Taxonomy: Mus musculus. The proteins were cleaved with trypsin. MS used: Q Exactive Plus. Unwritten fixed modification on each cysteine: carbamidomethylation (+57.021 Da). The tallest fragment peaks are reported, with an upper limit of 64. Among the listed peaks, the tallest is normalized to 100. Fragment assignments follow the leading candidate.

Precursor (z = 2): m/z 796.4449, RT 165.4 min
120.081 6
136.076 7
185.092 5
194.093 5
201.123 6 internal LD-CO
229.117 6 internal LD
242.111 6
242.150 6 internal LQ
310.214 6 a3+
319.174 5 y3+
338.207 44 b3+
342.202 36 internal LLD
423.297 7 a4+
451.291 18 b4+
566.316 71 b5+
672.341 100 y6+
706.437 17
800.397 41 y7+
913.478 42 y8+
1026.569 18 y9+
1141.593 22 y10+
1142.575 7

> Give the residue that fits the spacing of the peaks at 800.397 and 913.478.
The residue matching the gap of 113.081 is leucine or isoleucine (L/I), residue mass 113.084.

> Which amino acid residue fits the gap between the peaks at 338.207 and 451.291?
For a gap of 113.084, the match is leucine or isoleucine (L/I), with residue mass 113.084.

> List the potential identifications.
[-17.0265]-QLLLDILQPQQSGR
Confidence in the match: confident
Could also be: none

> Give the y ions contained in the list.
y3, y6, y7, y8, y9 and y10.

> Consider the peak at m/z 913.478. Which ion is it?
m/z 913.478 is labelled y8+, which refers to the last 8 residues (LQPQQSGR), charge 1+.

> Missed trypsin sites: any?
None were missed.